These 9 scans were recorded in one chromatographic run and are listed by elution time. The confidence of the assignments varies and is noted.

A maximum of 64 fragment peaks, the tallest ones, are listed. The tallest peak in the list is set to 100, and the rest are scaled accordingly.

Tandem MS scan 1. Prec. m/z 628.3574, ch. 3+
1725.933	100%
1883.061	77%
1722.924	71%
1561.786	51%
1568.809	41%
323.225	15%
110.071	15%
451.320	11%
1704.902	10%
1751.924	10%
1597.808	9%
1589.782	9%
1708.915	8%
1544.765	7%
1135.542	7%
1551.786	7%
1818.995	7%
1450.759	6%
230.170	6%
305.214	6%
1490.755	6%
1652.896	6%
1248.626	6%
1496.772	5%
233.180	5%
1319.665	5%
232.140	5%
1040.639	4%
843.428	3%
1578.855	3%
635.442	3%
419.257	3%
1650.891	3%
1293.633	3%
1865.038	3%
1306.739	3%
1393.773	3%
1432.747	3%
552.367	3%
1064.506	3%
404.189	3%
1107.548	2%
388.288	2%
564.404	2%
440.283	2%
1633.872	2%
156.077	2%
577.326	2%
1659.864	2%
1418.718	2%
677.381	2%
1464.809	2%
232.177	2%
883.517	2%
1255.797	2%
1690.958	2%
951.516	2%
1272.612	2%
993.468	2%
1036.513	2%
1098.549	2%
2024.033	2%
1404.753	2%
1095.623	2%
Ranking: unassigned

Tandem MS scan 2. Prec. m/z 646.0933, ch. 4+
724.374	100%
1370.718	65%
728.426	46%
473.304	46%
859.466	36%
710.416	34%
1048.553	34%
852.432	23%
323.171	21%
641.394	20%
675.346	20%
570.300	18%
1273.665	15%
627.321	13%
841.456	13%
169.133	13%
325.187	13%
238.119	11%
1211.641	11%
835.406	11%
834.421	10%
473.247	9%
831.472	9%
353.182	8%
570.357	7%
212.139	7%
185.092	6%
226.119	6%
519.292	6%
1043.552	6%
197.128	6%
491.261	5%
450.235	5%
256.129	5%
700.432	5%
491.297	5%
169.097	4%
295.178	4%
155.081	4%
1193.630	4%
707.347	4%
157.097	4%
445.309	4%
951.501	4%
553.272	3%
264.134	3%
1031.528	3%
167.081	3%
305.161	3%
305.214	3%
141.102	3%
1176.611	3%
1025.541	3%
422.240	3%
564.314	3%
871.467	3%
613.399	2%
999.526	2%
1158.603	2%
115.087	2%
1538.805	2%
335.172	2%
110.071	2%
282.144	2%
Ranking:
- (tmtpro)-PAPASMPSPAPPQPVQPGPPGGSR (99%)
Peak annotations:
internal AP-CO: 141.102
internal PG: 155.081
internal PS-CO: 157.097
internal PS-H2O: 167.081
internal AP: 169.097
internal PV-CO: 169.133
internal PS: 185.092
internal PV: 197.128
internal PQ: 226.119
internal PAS-H2O: 238.119
internal PAS: 256.129
internal PSP-H2O: 264.134
internal PSP: 282.144
y7-H2O(2+): 305.161
whole tag: 305.214
internal PPQ: 323.171
internal QPV: 325.187
internal PSPA: 353.182
internal PQPV: 422.240
a2: 445.309
internal PSPAP: 450.235
y5: 473.247
b2: 473.304
internal PAPPQ: 491.261
internal PPQPV: 519.292
y6-NH3: 553.272
y6: 570.300
b3: 570.357
a4: 613.399
y7: 627.321
b4: 641.394
a5: 700.432
y8-NH3: 707.347
b5-H2O: 710.416
y8: 724.374
b5: 728.426
a6: 831.472
y9-H2O: 834.421
y9-NH3: 835.406
b6-H2O: 841.456
y9: 852.432
b6: 859.466
y10: 951.501
b8-H2O: 1025.541
y11-NH3: 1031.528
b8: 1043.552
y11: 1048.553
y12-H2O: 1158.603
y12: 1176.611
b10-H2O: 1193.630
b10: 1211.641
y13: 1273.665
y14: 1370.718
y16: 1538.805

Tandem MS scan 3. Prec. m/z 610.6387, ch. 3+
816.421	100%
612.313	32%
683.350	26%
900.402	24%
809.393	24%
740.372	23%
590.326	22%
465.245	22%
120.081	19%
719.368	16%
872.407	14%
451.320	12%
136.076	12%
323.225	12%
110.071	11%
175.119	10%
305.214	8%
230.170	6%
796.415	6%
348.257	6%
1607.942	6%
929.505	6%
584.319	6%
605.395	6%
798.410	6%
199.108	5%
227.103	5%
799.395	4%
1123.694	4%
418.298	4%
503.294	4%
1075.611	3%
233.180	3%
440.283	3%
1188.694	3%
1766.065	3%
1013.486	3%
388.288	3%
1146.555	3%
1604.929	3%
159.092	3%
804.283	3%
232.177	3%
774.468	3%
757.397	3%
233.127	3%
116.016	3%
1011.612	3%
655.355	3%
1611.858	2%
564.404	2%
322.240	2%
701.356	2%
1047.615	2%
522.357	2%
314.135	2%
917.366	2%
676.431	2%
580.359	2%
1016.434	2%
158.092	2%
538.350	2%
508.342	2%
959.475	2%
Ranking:
- (tmtpro)-C(cam)FAGC(cam)LPESSLQR via the M+1 peak (99%)
Peak annotations:
immonium F: 120.081
y1-NH3: 158.092
y1: 175.119
internal PE-CO: 199.108
internal PE: 227.103
whole tag: 305.214
internal PES: 314.135
b1: 465.245
y4: 503.294
a2: 584.319
y5: 590.326
b2: 612.313
a3: 655.355
b3: 683.350
y6-H2O: 701.356
y6: 719.368
b4: 740.372
y7-H2O: 798.410
y7-NH3: 799.395
y7: 816.421
a5: 872.407
b5: 900.402
y8: 929.505
b6: 1013.486
y10: 1146.555

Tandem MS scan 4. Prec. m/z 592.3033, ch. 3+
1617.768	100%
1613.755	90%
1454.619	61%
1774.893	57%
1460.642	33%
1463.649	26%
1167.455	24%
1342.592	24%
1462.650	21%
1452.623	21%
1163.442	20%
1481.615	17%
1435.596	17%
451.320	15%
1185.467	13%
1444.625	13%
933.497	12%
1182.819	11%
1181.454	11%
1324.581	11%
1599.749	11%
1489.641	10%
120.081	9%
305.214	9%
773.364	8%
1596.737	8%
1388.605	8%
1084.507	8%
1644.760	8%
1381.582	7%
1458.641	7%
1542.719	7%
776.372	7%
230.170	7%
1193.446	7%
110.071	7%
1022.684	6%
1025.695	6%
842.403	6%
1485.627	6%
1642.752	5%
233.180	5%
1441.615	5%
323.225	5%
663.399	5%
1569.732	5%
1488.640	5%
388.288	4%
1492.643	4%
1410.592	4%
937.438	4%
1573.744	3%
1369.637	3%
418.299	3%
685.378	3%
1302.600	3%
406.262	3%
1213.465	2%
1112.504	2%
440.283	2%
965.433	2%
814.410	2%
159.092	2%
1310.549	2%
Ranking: no confident match

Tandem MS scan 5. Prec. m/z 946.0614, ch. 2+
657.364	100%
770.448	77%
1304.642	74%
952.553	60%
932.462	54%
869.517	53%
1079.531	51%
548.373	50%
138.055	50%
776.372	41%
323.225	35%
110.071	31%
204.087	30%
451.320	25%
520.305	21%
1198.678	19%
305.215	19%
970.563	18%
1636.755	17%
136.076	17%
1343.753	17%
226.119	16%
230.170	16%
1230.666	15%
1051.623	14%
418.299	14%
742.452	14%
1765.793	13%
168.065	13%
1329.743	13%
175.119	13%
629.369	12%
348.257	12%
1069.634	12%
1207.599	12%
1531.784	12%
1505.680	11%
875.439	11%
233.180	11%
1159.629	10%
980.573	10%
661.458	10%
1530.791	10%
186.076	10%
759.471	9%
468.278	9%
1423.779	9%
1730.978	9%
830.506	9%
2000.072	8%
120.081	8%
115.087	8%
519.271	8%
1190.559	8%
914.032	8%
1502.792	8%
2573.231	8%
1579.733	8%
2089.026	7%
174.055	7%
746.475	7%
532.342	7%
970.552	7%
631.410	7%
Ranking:
- (tmtpro)-LNVQAAEEALPK(tmtpro) (99%)
Peak annotations:
whole tag: 305.215
b1: 418.299
y1: 451.320
b2: 532.342
y2: 548.373
b3: 631.410
y3: 661.458
b4: 759.471
b5: 830.506
b8: 1159.629
b9: 1230.666
b10: 1343.753
b11-NH3: 1423.779

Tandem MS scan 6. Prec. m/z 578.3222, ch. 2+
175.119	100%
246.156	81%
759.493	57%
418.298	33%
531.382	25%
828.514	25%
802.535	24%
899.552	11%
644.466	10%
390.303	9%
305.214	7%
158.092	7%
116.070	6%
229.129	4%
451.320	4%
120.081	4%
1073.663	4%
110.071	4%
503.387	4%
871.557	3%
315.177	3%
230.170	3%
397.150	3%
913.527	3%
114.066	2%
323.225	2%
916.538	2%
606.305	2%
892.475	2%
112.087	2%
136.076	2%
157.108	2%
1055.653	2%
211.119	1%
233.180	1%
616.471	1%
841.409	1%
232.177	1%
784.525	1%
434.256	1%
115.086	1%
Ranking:
- (tmtpro)-LILDC(triox)AR (90%)
Peak annotations:
immonium R-NH3: 112.087
y1-H2O: 157.108
y1-NH3: 158.092
y1: 175.119
y2-NH3: 229.129
y2: 246.156
whole tag: 305.214
a1: 390.303
y3: 397.150
b1: 418.298
a2: 503.387
b2: 531.382
a3: 616.471
b3: 644.466
b4: 759.493
b5-H2O: 892.475

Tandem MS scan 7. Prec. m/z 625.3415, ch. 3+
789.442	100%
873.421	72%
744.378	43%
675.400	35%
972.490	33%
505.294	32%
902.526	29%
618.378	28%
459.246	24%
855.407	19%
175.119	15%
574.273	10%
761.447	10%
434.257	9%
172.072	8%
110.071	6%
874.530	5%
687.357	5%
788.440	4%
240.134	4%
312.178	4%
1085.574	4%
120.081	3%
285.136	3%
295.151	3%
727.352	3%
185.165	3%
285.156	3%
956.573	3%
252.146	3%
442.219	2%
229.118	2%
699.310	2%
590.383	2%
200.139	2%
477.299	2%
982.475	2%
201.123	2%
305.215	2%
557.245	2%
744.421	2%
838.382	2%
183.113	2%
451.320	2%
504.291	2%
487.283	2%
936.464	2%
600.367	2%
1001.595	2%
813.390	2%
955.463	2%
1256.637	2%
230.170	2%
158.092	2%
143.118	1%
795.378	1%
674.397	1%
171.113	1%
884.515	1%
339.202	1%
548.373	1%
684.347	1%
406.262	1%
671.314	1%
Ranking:
- (tmtpro)-EALGNLVEGLDFHR (99%)
Peak annotations:
immonium H: 110.071
immonium F: 120.081
internal LG-CO: 143.118
y1-NH3: 158.092
internal LG: 171.113
internal GN: 172.072
y1: 175.119
internal VE-CO: 201.123
internal VE: 229.118
internal FH: 285.136
internal LGN: 285.156
y2-NH3: 295.151
whole tag: 305.215
y2: 312.178
a1: 406.262
b1: 434.257
y3-NH3: 442.219
y3: 459.246
a2: 477.299
b2-H2O: 487.283
b2: 505.294
y4-NH3: 557.245
y4: 574.273
a3: 590.383
b3-H2O: 600.367
b3: 618.378
b4: 675.400
y5: 687.357
y6-NH3: 727.352
y6: 744.378
a5: 761.447
b5: 789.442
y7-H2O: 855.407
y7: 873.421
a6: 874.530
b6-H2O: 884.515
b6: 902.526
y8-NH3: 955.463
y8: 972.490
b7: 1001.595
y9: 1085.574
y11: 1256.637

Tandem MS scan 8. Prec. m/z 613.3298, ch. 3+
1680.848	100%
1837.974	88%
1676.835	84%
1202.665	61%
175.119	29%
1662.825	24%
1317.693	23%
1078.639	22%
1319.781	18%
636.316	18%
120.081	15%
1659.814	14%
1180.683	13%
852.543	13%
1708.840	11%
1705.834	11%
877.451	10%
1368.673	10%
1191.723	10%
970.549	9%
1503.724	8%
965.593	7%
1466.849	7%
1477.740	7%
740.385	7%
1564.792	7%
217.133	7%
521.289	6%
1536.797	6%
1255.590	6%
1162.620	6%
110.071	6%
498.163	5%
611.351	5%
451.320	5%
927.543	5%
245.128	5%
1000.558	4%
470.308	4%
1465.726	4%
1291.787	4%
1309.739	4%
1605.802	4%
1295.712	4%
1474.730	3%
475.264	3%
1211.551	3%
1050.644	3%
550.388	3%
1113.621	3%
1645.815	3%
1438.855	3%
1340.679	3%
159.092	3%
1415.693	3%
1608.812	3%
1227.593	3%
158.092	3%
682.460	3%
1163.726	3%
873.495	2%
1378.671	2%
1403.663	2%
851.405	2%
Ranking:
- (tmtpro)-TDDSQPWVLPVVR plus a sodium ion in place of a proton (+21.982 Da), site not determined (90%)
Peak annotations:
y1-NH3: 158.092
immonium W: 159.092
y1: 175.119
y4: 470.308
b2: 521.289
y6: 682.460
y8: 965.593
y10: 1180.683
a8: 1227.593
b8: 1255.590
y11: 1317.693
a9: 1340.679
b9: 1368.673
y12-NH3: 1415.693
b10: 1465.726
a11: 1536.797
b11: 1564.792
parent: 1837.974

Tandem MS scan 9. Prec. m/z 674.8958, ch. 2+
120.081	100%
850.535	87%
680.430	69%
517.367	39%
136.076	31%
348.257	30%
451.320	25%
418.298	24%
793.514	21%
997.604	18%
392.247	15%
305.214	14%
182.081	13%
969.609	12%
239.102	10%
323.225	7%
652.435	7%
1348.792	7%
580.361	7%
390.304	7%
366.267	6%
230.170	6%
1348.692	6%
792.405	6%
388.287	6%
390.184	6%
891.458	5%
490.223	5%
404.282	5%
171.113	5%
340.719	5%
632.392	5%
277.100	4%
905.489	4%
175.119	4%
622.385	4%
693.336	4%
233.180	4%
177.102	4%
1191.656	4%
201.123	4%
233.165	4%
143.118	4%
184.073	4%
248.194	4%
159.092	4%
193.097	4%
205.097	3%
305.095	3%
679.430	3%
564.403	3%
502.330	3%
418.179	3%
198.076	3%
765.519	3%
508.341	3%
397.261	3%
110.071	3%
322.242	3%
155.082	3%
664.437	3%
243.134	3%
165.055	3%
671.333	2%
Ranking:
- (tmtpro)-LVYIGFLGY (99%)
Peak annotations:
immonium F: 120.081
immonium Y: 136.076
internal IG-CO: 143.118
internal IG: 171.113
internal GF-CO: 177.102
y1: 182.081
internal GF: 205.097
y2: 239.102
whole tag: 305.214
a1: 390.304
b1: 418.298
b2: 517.367
a3: 652.435
b3: 680.430
a4: 765.519
b4: 793.514
b5: 850.535
a6: 969.609
b6: 997.604

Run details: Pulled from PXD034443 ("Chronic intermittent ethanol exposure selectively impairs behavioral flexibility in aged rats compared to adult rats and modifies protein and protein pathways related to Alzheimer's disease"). Organism of origin: Rattus norvegicus. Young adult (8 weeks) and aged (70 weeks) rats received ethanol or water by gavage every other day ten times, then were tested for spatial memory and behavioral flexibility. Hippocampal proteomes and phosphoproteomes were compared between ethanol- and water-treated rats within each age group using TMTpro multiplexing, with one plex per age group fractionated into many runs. Experimental condition: material: hippocampus; time: aged (70 weeks old at start); tmt mix: ethanol gavage and water gavage rats; fraction: 2. The protease used was trypsin. Measured on Q Exactive HF.